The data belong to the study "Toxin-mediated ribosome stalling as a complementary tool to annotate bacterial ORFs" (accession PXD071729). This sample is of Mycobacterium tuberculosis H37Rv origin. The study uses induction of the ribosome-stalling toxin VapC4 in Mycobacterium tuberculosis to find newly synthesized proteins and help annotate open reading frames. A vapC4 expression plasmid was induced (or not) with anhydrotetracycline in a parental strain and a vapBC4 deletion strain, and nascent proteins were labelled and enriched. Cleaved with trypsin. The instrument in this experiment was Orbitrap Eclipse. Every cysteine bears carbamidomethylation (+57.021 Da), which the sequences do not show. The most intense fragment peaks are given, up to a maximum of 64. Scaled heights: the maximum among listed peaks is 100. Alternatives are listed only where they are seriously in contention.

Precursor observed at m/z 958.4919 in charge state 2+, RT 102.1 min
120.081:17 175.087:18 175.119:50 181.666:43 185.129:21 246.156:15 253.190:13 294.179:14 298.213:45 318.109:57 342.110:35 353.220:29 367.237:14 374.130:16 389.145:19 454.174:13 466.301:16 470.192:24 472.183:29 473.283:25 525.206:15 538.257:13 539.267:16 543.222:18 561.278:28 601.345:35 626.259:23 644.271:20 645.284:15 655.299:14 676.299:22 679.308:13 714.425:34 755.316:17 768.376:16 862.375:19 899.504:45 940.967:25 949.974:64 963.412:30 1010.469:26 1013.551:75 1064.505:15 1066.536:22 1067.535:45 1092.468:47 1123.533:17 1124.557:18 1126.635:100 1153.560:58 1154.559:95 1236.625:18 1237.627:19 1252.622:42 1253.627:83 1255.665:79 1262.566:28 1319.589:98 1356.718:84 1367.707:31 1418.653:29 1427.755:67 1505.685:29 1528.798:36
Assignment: LALISVGGIETADDAWER
Posterior probability: 99%
Alternatives: none in contention
Calculated mass: 1914.9687 Da | Precursor mass error: +0.3 ppm | Explained intensity: 24% | Backbone bonds with an ion: 12 of 17 | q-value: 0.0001 | Measured neutral mass: 1914.969 Da | Order taken from the database: L1-A2, G8-I9, A12-D13, A15-E17
Peak annotations: y12 at 1319.589, precursor-17(2+) at 949.974, y1 at 175.119, y9 at 1092.468, b3 at 298.213, y8 at 963.412, y14 at 1505.685, y13 at 1418.653, y11 at 1262.566, y4 at 561.278, y5 at 676.299, b2 at 185.129, y7 at 862.375